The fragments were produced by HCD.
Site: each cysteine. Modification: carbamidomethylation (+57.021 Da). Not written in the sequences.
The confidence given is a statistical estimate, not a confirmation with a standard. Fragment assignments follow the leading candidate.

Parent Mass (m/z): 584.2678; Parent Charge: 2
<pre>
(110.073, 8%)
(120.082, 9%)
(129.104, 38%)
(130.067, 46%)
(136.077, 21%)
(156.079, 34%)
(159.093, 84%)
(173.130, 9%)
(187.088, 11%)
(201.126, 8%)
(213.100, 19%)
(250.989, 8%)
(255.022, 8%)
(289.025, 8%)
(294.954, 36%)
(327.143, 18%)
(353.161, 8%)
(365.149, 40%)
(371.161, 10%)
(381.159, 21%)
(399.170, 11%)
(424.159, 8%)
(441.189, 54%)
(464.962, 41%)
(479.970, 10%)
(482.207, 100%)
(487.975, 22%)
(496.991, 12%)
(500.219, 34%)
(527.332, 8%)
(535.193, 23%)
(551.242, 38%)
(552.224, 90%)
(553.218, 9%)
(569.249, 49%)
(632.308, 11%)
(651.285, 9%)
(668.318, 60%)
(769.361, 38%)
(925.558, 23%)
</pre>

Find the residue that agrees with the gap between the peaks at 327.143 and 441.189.
Gap: 114.046 | Match: asparagine (N) | Residue mass: 114.043

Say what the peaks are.
156.08 (y1) | 213.10 (y2) | 327.14 (y3) | 441.19 (y4) | 569.25 (y5) | 668.32 (y6) | 769.36 (y7) | 399.17 (b3) | 500.22 (b4) | 424.16 (y4-NH3) | 552.22 (y5-NH3) | 651.29 (y6-NH3) | 381.16 (b3-H2O) | 482.21 (b4-H2O) | 173.13 (int. TV-CO) | 201.13 (int. TV) | 110.07 (imm. H) | 159.09 (imm. W)

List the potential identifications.
[Gln->pyro-Glu]-QTWTVQNNGH
Probability: 99%
Competing matches: nothing close